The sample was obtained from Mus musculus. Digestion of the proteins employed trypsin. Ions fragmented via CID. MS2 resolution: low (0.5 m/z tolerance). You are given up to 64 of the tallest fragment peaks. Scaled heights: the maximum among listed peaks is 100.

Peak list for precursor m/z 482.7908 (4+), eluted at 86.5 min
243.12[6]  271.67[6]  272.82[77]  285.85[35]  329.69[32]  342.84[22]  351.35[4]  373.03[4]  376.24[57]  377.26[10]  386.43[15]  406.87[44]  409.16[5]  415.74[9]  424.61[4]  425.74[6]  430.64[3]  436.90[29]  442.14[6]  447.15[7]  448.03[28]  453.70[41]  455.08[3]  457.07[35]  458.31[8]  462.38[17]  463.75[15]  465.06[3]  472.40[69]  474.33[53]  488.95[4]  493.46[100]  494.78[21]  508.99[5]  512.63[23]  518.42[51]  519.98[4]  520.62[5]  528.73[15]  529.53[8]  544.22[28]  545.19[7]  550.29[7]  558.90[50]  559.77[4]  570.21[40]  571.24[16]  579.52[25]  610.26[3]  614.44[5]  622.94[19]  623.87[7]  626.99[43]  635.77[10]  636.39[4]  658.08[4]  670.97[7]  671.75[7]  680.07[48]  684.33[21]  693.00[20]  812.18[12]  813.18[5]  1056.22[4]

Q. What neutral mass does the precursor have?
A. M = (m/z − 1.00728) × 4 = 1927.134 Da.

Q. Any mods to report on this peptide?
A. Yes, namely a TMT 6/10/11-plex tag on the N-terminus and a TMT 6/10/11-plex tag on K13.

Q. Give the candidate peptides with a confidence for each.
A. (tmt)-NLINQMLTINPAK(tmt), very high

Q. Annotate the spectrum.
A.
y3²⁺ 272.82
y4²⁺ 329.69
b4²⁺ 342.84
y1 376.24
y1 iso1 377.26
y6²⁺ 436.90
y2 447.15
b2 457.07
b6²⁺ 472.40
y7²⁺ 493.46
b7²⁺ 528.73
y3 544.22
y3 iso1 545.19
y8²⁺ 558.90
b3 570.21
b3 iso1 571.24
b8²⁺ 579.52
y9²⁺ 622.94
b9-H2O²⁺ 626.99
b9²⁺ 635.77
y10²⁺ 680.07
b4 684.33
b10²⁺ 693.00